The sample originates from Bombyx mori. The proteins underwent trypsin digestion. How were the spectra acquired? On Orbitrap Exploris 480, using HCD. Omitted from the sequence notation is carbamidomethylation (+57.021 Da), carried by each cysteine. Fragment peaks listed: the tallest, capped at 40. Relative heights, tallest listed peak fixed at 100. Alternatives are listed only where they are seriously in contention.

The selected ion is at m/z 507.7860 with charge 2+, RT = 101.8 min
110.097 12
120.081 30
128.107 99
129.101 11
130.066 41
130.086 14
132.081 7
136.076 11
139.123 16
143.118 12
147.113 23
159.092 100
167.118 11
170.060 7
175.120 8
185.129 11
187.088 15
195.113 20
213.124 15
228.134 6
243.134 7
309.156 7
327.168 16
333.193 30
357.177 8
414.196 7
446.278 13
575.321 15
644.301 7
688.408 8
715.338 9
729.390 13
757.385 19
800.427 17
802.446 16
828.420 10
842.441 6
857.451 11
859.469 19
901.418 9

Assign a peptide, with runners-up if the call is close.
(ac)-LGNIELWK
Confidence: strong

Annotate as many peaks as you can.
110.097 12 unassigned
120.081 30 unassigned
128.107 99 a1
129.101 11 y1-H2O
130.066 41 unassigned
130.086 14 y1-NH3
132.081 7 unassigned
136.076 11 unassigned
139.123 16 unassigned
143.118 12 unassigned
147.113 23 y1
159.092 100 imm(W)
167.118 11 unassigned
170.060 7 unassigned
175.120 8 unassigned
185.129 11 a2
187.088 15 unassigned
195.113 20 b2-H2O
213.124 15 b2
228.134 6 internal-NI
243.134 7 internal-IE
309.156 7 b3-H2O
327.168 16 b3
333.193 30 y2
357.177 8 internal-NIE
414.196 7 unassigned
446.278 13 y3
575.321 15 y4
644.301 7 unassigned
688.408 8 y5
715.338 9 unassigned
729.390 13 unassigned
757.385 19 unassigned
800.427 17 unassigned
802.446 16 y6
828.420 10 unassigned
842.441 6 y7-NH3
857.451 11 unassigned
859.469 19 y7
901.418 9 unassigned

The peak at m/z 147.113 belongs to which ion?
The identity of the m/z 147.113 peak is y1: the last residue (K), charge 1+.

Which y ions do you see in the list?
y1, y2, y3, y4, y5, y6 and y7.

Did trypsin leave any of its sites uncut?
The peptide contains none.